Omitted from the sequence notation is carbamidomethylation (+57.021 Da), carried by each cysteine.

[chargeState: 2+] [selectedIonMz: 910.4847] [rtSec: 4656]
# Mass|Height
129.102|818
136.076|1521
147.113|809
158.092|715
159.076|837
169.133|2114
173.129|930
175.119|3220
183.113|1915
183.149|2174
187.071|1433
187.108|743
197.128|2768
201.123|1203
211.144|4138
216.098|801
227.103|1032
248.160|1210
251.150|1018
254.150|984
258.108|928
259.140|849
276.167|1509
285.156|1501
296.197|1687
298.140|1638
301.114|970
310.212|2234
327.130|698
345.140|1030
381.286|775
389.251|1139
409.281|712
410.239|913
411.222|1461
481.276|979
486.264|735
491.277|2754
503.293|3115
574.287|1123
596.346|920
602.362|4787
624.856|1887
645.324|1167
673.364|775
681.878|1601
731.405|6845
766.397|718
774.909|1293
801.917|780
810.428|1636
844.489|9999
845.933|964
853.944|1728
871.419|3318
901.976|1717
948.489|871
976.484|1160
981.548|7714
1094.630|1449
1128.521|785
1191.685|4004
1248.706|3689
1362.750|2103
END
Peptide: ISAGENGPLHLEVNLTR - high
Modified residues: none
Molecular formula: C78H130N24O26
Precursor error: -2.2 ppm
Backbone bonds with an ion: 15 of 16
Precursor neutral mass: 1818.955 Da
Residues the ladder does not order: G4-E5
Ions assigned: 175.119 y1, 276.167 y2, 389.251 y3, 503.293 y4, 602.362 y5, 731.405 y6, 844.489 y7, 981.548 y8, 491.277 y8²⁺, 1094.630 y9, 1191.685 y10, 596.346 y10²⁺, 1248.706 y11, 624.856 y11²⁺, 1362.750 y12, 681.878 y12²⁺, 774.909 y14²⁺, 810.428 y15²⁺, 853.944 y16²⁺, 201.123 b2, 976.484 b10, 158.092 y1-NH3, 259.140 y2-NH3, 486.264 y4-NH3, 673.364 y12-NH3²⁺, 766.397 y14-NH3²⁺, 801.917 y15-NH3²⁺, 183.113 b2-H2O, 254.150 b3-H2O, 173.129 a2, 948.489 a10, 901.976 p-NH3²⁺, 159.076 int. SA, 183.149 int. PL-CO, 187.071 int. GE, 211.144 int. PL, 216.098 int. SAG, 251.150 int. LH, 258.108 int. AGE, 301.114 int. GEN, 345.140 int. SAGE

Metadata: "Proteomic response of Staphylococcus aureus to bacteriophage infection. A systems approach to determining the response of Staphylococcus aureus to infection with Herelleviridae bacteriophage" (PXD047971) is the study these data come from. The analysed material came from Staphylococcus aureus. Digestion was done with trypsin. Instrument for these spectra: Q Exactive HF.